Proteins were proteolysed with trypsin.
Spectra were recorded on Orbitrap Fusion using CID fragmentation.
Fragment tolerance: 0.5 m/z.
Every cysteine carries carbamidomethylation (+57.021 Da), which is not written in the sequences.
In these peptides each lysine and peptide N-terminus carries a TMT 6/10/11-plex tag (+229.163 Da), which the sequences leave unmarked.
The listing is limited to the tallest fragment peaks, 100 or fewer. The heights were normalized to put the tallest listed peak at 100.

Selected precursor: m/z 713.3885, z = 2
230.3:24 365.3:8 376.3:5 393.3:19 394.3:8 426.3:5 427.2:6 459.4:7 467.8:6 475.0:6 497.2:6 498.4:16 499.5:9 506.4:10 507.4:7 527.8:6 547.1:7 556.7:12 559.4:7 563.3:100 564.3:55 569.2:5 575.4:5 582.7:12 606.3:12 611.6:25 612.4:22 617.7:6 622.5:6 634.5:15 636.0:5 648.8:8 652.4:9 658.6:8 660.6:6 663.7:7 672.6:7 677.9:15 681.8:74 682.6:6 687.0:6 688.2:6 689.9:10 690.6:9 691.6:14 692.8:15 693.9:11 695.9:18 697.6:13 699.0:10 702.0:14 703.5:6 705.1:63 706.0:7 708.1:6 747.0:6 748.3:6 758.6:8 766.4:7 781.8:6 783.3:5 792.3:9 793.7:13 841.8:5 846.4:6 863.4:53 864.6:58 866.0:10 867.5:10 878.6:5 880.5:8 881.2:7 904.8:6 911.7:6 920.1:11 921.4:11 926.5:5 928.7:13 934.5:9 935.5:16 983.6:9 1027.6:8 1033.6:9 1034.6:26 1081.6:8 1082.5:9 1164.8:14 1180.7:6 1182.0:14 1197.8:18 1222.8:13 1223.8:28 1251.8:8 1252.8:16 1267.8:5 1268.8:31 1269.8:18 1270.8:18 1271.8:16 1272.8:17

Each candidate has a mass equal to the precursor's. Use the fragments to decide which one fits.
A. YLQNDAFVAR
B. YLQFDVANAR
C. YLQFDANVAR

Choose A, YLQNDAFVAR.

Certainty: 99%
Matched peaks:
- a1, 365.3
- b1, 393.3
- b2, 506.4
- y5, 563.3
- a3, 606.3
- b3, 634.5
- b4, 748.3
- y7, 792.3
- b5-NH3, 846.4
- b5, 863.4
- b6, 934.5
- y9, 1033.6
- b7, 1081.6
- b8, 1180.7
- b9, 1251.8